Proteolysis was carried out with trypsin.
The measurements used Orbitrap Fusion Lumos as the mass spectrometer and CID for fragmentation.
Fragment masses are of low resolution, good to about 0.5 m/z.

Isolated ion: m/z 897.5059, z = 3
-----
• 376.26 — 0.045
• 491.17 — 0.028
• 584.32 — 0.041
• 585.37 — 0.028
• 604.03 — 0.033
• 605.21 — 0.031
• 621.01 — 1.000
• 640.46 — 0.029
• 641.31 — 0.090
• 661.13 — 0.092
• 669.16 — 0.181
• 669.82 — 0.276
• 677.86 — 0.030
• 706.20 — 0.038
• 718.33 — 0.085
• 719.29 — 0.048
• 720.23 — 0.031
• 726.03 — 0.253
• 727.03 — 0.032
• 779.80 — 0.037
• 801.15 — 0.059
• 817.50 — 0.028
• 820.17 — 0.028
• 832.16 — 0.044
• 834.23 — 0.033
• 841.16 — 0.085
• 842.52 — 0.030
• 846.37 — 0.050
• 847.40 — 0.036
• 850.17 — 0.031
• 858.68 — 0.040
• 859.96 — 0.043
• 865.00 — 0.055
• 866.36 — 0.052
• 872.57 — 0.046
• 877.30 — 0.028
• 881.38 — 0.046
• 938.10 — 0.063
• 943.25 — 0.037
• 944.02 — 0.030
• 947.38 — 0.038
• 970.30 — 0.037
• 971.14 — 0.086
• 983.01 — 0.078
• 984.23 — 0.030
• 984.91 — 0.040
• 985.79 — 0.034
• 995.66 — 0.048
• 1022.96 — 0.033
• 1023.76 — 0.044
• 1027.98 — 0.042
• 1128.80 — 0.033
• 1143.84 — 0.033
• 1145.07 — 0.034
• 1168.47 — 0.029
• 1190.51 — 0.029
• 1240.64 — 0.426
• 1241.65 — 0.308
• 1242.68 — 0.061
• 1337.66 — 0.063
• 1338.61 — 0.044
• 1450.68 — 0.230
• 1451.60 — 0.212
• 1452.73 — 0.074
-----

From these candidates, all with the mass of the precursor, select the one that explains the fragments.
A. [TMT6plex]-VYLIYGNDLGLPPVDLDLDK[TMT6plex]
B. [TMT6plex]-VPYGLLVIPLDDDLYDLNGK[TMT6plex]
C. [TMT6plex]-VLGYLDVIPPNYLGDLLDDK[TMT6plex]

Option A: [TMT6plex]-VYLIYGNDLGLPPVDLDLDK[TMT6plex]. Ion types: b and y; matched: 18 for A, 7 for B and 6 for C.

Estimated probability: 0.99
Identified fragments:
621.01	y9²⁺
1240.64	y9
1241.65	y9 M+1
669.82	b10²⁺
726.03	b11²⁺
1450.68	b11
1451.60	b11 M+1
641.31	b9²⁺
718.33	b4
1337.66	b10
881.38	b5
872.57	b14²⁺
376.26	y1
1338.61	b10 M+1
947.38	y6
491.17	y2